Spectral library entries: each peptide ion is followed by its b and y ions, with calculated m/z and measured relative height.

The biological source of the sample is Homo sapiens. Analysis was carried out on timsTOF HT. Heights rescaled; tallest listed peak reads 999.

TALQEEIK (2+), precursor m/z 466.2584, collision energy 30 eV
260.197 933 y2+
389.239 434 y3+
518.282 999 y4+
543.277 289 b5+
646.341 795 y5+
759.425 440 y6+
830.462 204 y7+

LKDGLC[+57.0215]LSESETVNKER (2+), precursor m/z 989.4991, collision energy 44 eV
546.299 513 y4+
746.416 999 y6+
800.433 828 b7+
1016.508 315 b9+
1178.565 531 y10+
1451.679 306 y12+

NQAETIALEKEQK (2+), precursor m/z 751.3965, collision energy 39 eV
243.109 999 b2+
314.146 282 b3+
404.214 539 y3+
443.188 439 b4+
532.309 220 y4+
544.236 350 b5+
657.320 173 b6+
661.352 251 y5+
774.436 392 y6+
841.441 821 b8+
845.473 241 y7+
958.557 152 y8+
1059.604 293 y9+
1188.647 162 y10+
1227.622 167 b11+
1259.684 282 y11+

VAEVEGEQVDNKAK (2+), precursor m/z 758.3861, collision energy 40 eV
300.155 999 b3+
399.224 735 b4+
460.288 548 y4+
528.266 509 b5+
575.315 862 y5+
674.383 568 y6+
714.330 764 b7+
802.442 656 y7+
842.389 333 b8+
931.484 225 y8+
988.506 372 y9+
1117.548 490 y10+
1416.697 558 y13+

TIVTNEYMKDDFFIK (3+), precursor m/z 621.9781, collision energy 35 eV
260.197 955 y2+
522.265 566 y8++
554.334 228 y4+
775.863 999 y12++
784.388 610 y6+
825.398 764 y13++
1043.523 507 y8+
1206.586 257 y9+